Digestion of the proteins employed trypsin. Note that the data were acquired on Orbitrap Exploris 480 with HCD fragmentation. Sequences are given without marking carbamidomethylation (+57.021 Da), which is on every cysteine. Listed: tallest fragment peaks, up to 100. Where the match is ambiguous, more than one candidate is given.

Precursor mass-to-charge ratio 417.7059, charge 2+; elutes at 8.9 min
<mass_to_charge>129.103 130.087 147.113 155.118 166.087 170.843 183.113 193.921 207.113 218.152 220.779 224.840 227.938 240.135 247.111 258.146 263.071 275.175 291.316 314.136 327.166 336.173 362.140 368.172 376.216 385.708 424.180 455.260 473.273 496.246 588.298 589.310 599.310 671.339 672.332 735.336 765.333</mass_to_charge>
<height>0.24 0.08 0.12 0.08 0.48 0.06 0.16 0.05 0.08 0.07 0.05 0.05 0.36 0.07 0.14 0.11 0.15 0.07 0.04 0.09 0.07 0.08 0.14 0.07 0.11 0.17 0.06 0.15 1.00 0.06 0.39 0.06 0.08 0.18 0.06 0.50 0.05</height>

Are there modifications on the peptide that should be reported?
Yes, namely oxidation on M2.

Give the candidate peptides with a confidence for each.
1. VM[+15.9949]DPTQK (secure)

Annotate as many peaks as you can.
y1-H2O = 129.103, y1-NH3 = 130.087, y1 = 147.113, b2-CH4SO = 183.113, b2 = 247.111, y2-NH3 = 258.146, int(M[+15.9949]D) = 263.071, y2 = 275.175, int(DPT) = 314.136, int(PTQ) = 327.166, y6-CH4SO++ = 336.173, b3 = 362.140, y6++ = 368.172, y3 = 376.216, parent-CH4SO++ = 385.708, y4-H2O = 455.260, y4 = 473.273, y5 = 588.298, y6-CH4SO = 671.339, y6 = 735.336

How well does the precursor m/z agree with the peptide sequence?
Expected m/z 417.7049; deviation +2.3 ppm.

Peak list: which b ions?
b2 and b3.

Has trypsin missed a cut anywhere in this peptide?
Zero.